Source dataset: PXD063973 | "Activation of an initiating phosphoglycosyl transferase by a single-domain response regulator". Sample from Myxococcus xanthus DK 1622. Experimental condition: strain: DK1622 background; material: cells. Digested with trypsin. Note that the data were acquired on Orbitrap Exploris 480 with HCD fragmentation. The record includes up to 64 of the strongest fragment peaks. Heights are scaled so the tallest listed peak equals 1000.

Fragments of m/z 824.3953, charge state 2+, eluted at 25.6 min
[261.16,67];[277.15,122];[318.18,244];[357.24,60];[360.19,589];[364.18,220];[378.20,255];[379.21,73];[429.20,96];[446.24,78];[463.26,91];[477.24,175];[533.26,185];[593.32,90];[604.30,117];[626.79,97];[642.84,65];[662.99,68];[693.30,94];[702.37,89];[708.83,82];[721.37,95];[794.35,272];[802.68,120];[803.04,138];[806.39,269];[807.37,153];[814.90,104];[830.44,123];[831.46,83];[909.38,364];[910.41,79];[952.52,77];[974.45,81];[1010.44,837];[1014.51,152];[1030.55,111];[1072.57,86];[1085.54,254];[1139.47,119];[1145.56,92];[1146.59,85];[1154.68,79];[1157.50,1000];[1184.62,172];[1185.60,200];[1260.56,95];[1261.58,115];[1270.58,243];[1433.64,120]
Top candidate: LTYLFTDTTDNSTR [99%]
Modified residues: none; Chemical formula: C71H110N18O27; Mass error: -1.7 ppm; Species: Myxococcus xanthus; Stretches of unproven order: L1-T2, T9-D10, N11-R14
Interpreted peaks:
[261.16,67] "int LF";[277.15,122] "int YL";[318.18,244] "unknown";[357.24,60] "unknown";[360.19,589] "b(3)-H2O";[364.18,220] "unknown";[378.20,255] "b(3)";[379.21,73] "unknown";[429.20,96] "unknown";[446.24,78] "unknown";[463.26,91] "unknown";[477.24,175] "y(4)";[533.26,185] "unknown";[593.32,90] "unknown";[604.30,117] "unknown";[626.79,97] "y(11)-H2O++";[642.84,65] "unknown";[662.99,68] "unknown";[693.30,94] "y(6)";[702.37,89] "unknown";[708.83,82] "unknown";[721.37,95] "unknown";[794.35,272] "y(7)";[802.68,120] "unknown";[803.04,138] "unknown";[806.39,269] "unknown";[807.37,153] "unknown";[814.90,104] "unknown";[830.44,123] "unknown";[831.46,83] "unknown";[909.38,364] "y(8)";[910.41,79] "unknown";[952.52,77] "unknown";[974.45,81] "unknown";[1010.44,837] "y(9)";[1014.51,152] "unknown";[1030.55,111] "unknown";[1072.57,86] "unknown";[1085.54,254] "unknown";[1139.47,119] "y(10)-H2O";[1145.56,92] "unknown";[1146.59,85] "unknown";[1154.68,79] "unknown";[1157.50,1000] "y(10)";[1184.62,172] "unknown";[1185.60,200] "unknown";[1260.56,95] "unknown";[1261.58,115] "unknown";[1270.58,243] "y(11)";[1433.64,120] "y(12)"